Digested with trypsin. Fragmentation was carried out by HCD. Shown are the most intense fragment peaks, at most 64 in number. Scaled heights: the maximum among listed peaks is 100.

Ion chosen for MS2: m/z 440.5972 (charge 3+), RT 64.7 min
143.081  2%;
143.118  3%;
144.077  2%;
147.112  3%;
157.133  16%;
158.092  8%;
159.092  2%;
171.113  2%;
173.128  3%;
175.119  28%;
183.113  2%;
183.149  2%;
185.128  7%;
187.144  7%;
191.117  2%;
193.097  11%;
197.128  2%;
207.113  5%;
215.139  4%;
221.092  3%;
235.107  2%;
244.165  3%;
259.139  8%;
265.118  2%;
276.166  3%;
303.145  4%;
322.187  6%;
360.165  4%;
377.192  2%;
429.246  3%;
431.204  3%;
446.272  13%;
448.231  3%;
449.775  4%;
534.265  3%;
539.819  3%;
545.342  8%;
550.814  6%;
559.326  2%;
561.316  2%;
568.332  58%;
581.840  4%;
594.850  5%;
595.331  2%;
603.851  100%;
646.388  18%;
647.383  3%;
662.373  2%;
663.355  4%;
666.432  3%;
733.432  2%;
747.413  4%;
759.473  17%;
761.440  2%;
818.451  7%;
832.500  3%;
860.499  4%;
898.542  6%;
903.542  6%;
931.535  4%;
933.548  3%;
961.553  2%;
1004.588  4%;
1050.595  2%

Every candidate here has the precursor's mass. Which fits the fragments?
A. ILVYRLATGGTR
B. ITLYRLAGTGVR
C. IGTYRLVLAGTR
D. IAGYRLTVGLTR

D fits best.

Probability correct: 99%
Peak assignments: 143.118 int(GL-CO), 157.133 a2, 158.092 y1-NH3, 171.113 int(GL), 175.119 y1, 185.128 b2, 187.144 int(LT-CO), 193.097 int(GY-CO), 197.128 int(LT-H2O), 215.139 int(LT), 221.092 int(GY), 259.139 y2-NH3, 276.166 y2, 377.192 int(GYR), 429.246 y4-NH3, 446.272 y4, 448.231 int(AGYR), 449.775 y8-NH3^2, 539.819 y9^2, 545.342 y5, 559.326 y10-H2O^2, 561.316 b5, 568.332 y10^2, 594.850 y11-H2O^2, 603.851 y11^2, 646.388 y6, 759.473 y7, 898.542 y8-NH3, 903.542 a9, 931.535 b9